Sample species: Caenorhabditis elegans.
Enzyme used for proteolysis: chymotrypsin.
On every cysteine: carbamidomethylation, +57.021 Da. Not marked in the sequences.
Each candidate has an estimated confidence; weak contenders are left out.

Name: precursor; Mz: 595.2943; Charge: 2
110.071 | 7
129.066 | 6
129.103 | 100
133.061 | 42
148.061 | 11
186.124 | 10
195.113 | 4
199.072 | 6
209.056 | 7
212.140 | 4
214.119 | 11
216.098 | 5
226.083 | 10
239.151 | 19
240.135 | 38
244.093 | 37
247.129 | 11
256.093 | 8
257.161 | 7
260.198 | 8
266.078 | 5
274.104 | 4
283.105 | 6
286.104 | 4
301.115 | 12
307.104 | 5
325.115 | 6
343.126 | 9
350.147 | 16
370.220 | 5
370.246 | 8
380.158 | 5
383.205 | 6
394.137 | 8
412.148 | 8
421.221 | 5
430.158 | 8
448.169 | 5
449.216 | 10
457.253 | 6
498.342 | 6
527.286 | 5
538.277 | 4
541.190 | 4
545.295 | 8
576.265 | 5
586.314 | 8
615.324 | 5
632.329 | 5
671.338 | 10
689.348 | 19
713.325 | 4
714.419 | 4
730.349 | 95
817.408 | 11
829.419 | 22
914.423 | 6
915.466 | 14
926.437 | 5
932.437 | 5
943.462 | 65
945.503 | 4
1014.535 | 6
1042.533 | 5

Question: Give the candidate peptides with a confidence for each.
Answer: RNVSTGDVNVE
Match confidence: 0.99

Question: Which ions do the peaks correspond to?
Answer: 730.349: b7, 943.462: b9, 829.419: b8, 915.466: a9, 148.061: y1, 247.129: y2, 256.093: internal-TGD-H2O, 1014.535: a10, 457.253: b4, 615.324: b6, 926.437: b9-NH3, 1042.533: b10, 370.220: b3, 713.325: b7-NH3, 274.104: internal-TGD

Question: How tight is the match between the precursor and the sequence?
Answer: Expected m/z 595.2940; deviation +0.5 ppm.

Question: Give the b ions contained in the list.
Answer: b3, b4, b6, b7, b8, b9 and b10.

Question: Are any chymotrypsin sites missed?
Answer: Zero missed sites.

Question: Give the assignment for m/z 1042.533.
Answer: The ion observed at m/z 1042.533 is b10. It represents the first 10 residues (RNVSTGDVNV), charge 1+.